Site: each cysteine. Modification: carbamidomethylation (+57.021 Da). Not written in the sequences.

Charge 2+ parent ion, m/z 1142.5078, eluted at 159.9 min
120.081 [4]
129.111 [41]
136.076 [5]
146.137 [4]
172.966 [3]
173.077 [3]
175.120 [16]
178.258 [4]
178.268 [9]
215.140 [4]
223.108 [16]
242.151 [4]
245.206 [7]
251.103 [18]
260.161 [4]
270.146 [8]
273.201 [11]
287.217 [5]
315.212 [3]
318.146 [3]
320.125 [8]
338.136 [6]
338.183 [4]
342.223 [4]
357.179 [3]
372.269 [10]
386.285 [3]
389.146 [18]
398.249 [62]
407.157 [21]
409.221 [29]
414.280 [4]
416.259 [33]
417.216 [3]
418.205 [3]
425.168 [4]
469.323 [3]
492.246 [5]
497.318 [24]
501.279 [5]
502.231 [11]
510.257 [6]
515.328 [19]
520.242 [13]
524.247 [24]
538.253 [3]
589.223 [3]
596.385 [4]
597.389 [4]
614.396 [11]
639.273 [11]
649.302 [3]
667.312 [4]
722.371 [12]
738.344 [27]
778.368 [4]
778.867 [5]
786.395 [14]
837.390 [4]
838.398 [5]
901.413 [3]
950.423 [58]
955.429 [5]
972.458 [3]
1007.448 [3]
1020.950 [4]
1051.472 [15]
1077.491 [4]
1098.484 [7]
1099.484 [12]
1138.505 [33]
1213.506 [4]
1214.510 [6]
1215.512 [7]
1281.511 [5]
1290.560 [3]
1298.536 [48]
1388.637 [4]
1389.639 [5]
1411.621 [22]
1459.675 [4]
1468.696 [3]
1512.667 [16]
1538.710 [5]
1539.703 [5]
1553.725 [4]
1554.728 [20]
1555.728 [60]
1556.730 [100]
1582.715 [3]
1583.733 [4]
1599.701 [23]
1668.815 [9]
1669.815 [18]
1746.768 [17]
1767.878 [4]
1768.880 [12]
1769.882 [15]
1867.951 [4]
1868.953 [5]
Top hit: SYSSIFSTLCSTPDVDDAYR
How sure: 0.99
Other contenders: none
Modifications: only the fixed ones | Precursor error: +0.4 ppm | Explained intensity: 38% | Protein: Ribonucleoside-diphosphate reductase subunit beta (nrdF, Q2K3W6) | Position in protein: 109-128 | Measured neutral mass: 2283.001 Da
Assigned peaks: 120.081 -> immonium F; 136.076 -> immonium Y; 175.120 -> y1; 223.108 -> a2; 251.103 -> b2; 320.125 -> b3-H2O; 338.136 -> b3; 338.183 -> y2; 407.157 -> b4-H2O; 409.221 -> y3; 425.168 -> b4; 510.257 -> a5; 520.242 -> b5-H2O; 524.247 -> y4; 538.253 -> b5; 639.273 -> y5; 667.312 -> b6-H2O; 738.344 -> y6; 950.423 -> y8; 1051.472 -> y9; 1138.505 -> y10; 1281.511 -> y11-NH3; 1298.536 -> y11; 1411.621 -> y12; 1512.667 -> y13; 1599.701 -> y14; 1746.768 -> y15

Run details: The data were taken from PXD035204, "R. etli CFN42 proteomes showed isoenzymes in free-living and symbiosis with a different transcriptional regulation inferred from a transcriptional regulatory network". Sample organism: Rhizobium etli CFN 42. Peptides were generated by digestion with trypsin. The instrument was LTQ, and the fragmentation method was HCD.